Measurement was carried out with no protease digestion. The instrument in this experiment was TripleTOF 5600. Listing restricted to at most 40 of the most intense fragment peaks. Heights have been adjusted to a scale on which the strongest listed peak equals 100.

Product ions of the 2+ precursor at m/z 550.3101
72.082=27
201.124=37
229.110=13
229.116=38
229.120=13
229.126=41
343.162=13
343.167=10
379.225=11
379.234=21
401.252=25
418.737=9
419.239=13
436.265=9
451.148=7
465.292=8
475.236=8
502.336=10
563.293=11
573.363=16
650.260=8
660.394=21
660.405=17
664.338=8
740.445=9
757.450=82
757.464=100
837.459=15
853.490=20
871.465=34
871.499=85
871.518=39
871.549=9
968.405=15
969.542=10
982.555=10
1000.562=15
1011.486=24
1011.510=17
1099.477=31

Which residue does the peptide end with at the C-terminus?
L/I = leucine or isoleucine.

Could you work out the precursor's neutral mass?
1098.606 Da, calculated as (m/z − 1.00728) × 2.

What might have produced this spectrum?
#1 VENPSARITI - 99%

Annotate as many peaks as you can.
502.336  y4
573.363  y5 +A
660.405  y6 +S
757.450  y7 +P
379.234  y7^2
871.499  y8 +N
1000.562  y9 +E
229.120  b2 +VE
343.162  b3 +N
853.490  y8-H2O
201.124  a2
72.082  imm V

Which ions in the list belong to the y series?
y4, y5, y6, y7, y8 and y9.

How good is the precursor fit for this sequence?
Taking 550.3089 as the calculated m/z, the error equals +2.1 ppm.

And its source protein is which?
Serine/threonine-protein kinase Chk1 (CHEK1, O14757), residues 247 to 256.

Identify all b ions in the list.
b2 and b3.